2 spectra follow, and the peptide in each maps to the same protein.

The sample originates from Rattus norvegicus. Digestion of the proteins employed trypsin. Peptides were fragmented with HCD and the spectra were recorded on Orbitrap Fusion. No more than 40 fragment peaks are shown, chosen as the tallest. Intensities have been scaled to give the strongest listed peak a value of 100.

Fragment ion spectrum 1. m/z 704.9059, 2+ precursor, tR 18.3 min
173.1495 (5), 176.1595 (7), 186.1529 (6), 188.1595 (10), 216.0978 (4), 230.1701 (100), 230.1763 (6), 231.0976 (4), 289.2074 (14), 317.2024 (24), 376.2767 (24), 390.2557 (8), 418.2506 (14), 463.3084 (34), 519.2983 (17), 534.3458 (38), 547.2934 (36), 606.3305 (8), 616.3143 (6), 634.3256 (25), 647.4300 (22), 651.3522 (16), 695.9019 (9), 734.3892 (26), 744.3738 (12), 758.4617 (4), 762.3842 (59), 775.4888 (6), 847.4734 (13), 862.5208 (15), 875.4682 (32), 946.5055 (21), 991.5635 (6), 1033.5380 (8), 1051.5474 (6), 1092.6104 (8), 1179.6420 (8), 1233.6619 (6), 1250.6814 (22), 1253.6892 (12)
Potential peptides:
#1 (tmt)-STESQLASK(tmt) - 99%
Fragment ions:
mz,ion
216.0978,internal SQ
230.1701,whole tag
231.0976,internal TE
289.2074,a_1
317.2024,b_1
376.2767,y_1
390.2557,a_2
418.2506,b_2
463.3084,y_2
519.2983,a_3
534.3458,y_3
547.2934,b_3
606.3305,a_4
616.3143,b_4-H2O
634.3256,b_4
647.4300,y_4
695.9019,prec-H2O(2+)
734.3892,a_5
744.3738,b_5-H2O
758.4617,y_5-NH3
762.3842,b_5
775.4888,y_5
847.4734,a_6
862.5208,y_6
875.4682,b_6
946.5055,b_7
991.5635,y_7
1033.5380,b_8
1092.6104,y_8

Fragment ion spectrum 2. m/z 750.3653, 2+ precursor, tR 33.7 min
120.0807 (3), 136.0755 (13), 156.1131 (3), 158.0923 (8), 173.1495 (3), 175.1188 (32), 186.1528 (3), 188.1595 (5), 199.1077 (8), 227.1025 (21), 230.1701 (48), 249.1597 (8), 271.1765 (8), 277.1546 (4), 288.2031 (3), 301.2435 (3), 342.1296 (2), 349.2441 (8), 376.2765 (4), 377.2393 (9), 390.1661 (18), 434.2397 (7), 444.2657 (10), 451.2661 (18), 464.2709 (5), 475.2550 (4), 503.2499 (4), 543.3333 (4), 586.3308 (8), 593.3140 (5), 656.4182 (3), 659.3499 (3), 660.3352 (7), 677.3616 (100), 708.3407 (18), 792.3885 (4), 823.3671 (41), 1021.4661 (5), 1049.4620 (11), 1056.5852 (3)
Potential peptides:
#1 (tmt)-FSEDDPEYLR - 99%
Fragment ions:
mz,ion
120.0807,Imm-F
136.0755,Imm-Y
158.0923,y_1-NH3
175.1188,y_1
199.1077,internal PE-CO
227.1025,internal PE
230.1701,whole tag
249.1597,internal YL-CO
271.1765,y_2-NH3
277.1546,internal YL
288.2031,y_2
342.1296,internal DPE
349.2441,a_1
377.2393,b_1
390.1661,internal PEY
434.2397,y_3-NH3
451.2661,y_3
464.2709,b_2
503.2499,internal PEYL
593.3140,b_3
659.3499,y_5-H2O
660.3352,y_5-NH3
677.3616,y_5
708.3407,b_4
792.3885,y_6
823.3671,b_5
1021.4661,a_7
1049.4620,b_7

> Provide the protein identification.
Beta-adducin (Add2, Q05764).

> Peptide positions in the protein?
FSEDDPEYLR (24-33), STESQLASK (532-540).

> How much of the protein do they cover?
Of 725 residues, they cover 19 (3%).